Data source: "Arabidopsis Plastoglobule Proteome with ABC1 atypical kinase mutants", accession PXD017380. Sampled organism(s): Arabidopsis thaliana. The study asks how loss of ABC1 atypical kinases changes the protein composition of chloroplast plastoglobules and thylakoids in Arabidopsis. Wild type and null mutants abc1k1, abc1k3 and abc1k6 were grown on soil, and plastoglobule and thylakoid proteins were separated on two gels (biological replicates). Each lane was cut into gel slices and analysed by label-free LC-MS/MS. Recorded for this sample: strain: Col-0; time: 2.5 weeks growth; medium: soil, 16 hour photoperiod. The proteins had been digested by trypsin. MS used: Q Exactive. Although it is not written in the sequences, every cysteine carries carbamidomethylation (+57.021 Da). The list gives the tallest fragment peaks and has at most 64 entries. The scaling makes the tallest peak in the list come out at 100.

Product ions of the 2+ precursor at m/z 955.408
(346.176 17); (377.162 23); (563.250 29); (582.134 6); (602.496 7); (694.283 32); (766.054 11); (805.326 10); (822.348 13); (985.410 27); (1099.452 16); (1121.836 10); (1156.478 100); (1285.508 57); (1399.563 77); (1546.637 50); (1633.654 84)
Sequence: IYSFNEGNYQMWDDK, probability 0.99
Theoretical neutral mass: 1908.7989 Da; Intensity explained: 94%; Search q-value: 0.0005; Observed mass: 1908.801 Da
Peak annotations:
b3-H2O: 346.18
y3: 377.16
y4: 563.25
y5: 694.28
y6-NH3: 805.33
y6: 822.35
y7: 985.41
y8: 1099.45
y9: 1156.48
y10: 1285.51
y11: 1399.56
y12: 1546.64
y13: 1633.65